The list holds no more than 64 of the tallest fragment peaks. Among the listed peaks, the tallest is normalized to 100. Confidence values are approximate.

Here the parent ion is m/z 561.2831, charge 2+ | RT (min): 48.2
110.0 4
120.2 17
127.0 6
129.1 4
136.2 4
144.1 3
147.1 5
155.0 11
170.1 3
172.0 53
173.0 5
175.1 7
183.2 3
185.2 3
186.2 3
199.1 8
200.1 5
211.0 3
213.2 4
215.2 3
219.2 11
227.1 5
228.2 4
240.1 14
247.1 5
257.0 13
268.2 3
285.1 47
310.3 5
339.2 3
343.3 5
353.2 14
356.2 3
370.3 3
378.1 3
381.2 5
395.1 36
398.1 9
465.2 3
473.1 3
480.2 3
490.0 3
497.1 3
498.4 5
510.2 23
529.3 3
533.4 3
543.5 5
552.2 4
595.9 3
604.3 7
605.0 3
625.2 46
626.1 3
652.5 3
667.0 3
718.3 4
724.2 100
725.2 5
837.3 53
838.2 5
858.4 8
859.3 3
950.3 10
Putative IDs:
#1 GNLLVDDYGR | firm
Elemental formula: C48H76N14O17; Share of listed intensity explained: 68%; From protein: 5' nucleotidase, deoxy (Pyrimidine), cytosolic type C protein (NT5C) (SPN3US_0248, G5DEZ1); Position in protein: 127-136; Species: Salmonella phage; Precursor neutral mass: 1120.552 Da; Order taken from the database: G1-N2, Y8-G9
Matched peaks: 724.2 y6, 837.3 y7, 172.0 b2, 285.1 b3, 625.2 y5, 395.1 y3, 510.2 y4, 257.0 a3, 155.0 b2-NH3, 950.3 y8, 398.1 b4, 175.1 y1, 381.2 b4-NH3, 838.2 y7 isotope, 725.2 y6 isotope, 552.2 p-H2O++, 268.2 b3-NH3, 144.1 a2, 378.1 y3-NH3, 480.2 b5-NH3, 626.1 y5 isotope, 370.3 a4

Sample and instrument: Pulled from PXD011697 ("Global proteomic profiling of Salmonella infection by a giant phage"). Derived from Salmonella phage SPN3US. Recorded for this sample: material: cells; medium: M9CA medium with glucose. The peptides come from proteins digested with trypsin. Measurements were performed with Orbitrap Fusion Lumos as the instrument. Fragment m/z values are accurate only to about 0.5.